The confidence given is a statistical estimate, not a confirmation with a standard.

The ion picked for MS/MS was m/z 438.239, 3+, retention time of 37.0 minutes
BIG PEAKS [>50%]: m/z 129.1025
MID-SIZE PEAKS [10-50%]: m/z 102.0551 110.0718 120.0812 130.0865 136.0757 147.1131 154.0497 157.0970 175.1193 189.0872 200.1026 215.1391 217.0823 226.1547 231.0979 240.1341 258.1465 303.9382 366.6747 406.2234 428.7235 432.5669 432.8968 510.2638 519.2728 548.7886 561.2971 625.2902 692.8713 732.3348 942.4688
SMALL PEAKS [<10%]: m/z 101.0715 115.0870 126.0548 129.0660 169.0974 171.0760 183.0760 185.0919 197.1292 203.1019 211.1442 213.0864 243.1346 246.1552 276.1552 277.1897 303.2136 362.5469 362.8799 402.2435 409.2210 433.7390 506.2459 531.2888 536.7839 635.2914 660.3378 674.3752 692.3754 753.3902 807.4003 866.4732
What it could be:
1) LEKPLPETEEK: secure
Modified residues: none | Elemental formula: C58H97N13O21 | Cleavages seen: 8 of 10 | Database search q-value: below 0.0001 | Protein's organism: Mus musculus | Order not shown by the fragments: L1-E2, P4-L5
Annotation:
imm E	102.0551
y1-H2O	129.1025
y1-NH3	130.0865
y1	147.1131
y3++	203.1019
a2	215.1391
b2	243.1346
y2-H2O	258.1465
y2	276.1552
y6++	366.6747
parent-NH3+++	432.5669
y4	506.2459
b9++	519.2728
y5	635.2914
y6	732.3348
y8	942.4688

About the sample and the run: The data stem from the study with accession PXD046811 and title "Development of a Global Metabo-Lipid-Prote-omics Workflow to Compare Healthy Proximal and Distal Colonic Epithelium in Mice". The sample material stems from Mus musculus. Conditions of this sample: genotype: wild type; health: healthy. Protein digestion was performed with trypsin. Data were collected with HCD fragmentation on Q Exactive HF-X.